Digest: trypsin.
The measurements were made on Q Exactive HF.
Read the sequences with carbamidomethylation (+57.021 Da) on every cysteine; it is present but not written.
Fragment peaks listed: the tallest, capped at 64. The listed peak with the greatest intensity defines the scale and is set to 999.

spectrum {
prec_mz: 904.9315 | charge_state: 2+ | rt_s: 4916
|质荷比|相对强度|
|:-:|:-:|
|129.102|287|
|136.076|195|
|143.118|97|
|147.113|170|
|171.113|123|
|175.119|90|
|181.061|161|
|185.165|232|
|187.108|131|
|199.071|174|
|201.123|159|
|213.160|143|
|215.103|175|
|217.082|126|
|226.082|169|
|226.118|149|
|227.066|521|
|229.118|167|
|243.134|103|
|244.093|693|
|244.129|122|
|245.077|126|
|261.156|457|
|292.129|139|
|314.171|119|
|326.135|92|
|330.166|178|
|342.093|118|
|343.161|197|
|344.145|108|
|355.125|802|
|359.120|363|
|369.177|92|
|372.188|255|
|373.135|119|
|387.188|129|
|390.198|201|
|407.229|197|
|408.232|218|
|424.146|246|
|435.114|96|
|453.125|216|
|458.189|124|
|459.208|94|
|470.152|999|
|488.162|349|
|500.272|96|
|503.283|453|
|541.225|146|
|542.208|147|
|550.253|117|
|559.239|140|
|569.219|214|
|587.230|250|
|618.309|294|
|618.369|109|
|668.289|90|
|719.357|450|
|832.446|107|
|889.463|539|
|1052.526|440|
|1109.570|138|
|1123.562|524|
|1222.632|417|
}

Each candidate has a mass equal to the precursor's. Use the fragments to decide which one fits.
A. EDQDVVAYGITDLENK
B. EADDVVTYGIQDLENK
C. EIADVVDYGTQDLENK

Option A. Compare the matched b and y ions: 15 for A, 5 for B and 7 for C.

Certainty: 99%
Fragment matches:
mz,ion
147.113,y(1)+ +K
261.156,y(2)+ +N
390.198,y(3)+ +E
503.283,y(4)+ +L
618.309,y(5)+ +D
719.357,y(6)+ +T
832.446,y(7)+ +I
889.463,y(8)+ +G
1052.526,y(9)+ +Y
1123.562,y(10)+ +A
1222.632,y(11)+ +V
245.077,b(2)+ +ED
373.135,b(3)+ +Q
488.162,b(4)+ +D
587.230,b(5)+ +V
129.102,y(1)-H2O+
244.129,y(2)-NH3+
372.188,y(3)-H2O+
227.066,b(2)-H2O+
355.125,b(3)-H2O+
470.152,b(4)-H2O+
569.219,b(5)-H2O+
668.289,b(6)-H2O+
217.082,a(2)+
559.239,a(5)+
143.118,int VA-CO
171.113,int VA
187.108,int DV-CO
201.123,int DL-CO
215.103,int DV
229.118,int DL
243.134,int LE
244.093,int DQ
292.129,int AYG
314.171,int DVV
330.166,int ITD
343.161,int QDV
359.120,int DQD
387.188,int GITD
458.189,int DQDV
459.208,int TDLE
136.076,imm(Y)